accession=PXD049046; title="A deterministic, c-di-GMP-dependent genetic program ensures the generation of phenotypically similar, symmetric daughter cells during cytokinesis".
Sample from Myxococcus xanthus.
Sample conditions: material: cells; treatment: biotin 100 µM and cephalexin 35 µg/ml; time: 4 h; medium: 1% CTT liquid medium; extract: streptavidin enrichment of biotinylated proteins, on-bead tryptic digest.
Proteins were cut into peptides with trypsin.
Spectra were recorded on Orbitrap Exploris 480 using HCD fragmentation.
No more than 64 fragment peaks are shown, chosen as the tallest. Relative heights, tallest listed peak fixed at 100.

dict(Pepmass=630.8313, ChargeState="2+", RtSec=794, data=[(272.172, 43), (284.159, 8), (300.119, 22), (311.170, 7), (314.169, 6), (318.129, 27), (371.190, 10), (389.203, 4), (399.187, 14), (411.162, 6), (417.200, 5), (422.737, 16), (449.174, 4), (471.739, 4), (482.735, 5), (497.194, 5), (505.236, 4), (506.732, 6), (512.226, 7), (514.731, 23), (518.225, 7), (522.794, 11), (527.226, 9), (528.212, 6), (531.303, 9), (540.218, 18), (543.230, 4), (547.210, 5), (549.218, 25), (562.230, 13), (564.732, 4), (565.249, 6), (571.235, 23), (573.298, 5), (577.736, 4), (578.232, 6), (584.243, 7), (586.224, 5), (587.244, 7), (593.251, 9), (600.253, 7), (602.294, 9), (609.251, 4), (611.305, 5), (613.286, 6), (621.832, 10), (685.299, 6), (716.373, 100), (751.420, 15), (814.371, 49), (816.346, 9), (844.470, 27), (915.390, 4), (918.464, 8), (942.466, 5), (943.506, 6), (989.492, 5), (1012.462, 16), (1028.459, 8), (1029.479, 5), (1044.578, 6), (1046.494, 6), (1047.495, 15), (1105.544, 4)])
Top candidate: TDTVKPAFEPR 99%
Formula: C56H89N15O18; Calculated mass: 1259.6510 Da; Precursor mass error: -2.3 ppm; Explained intensity: 40%; Backbone bonds with an ion: 5 of 10; Order taken from the database: T1-D2, P6-E9, P10-R11
Ion assignments: 716.373 y6; 272.172 y2; 318.129 b3; 844.470 y7; 300.119 b3-H2O; 422.737 y7 2+; 399.187 b4-H2O; 522.794 y9 2+; 621.832 precursor-H2O 2+; 602.294 y5-NH3; 1044.578 y9; 989.492 b9; 417.200 b4; 389.203 a4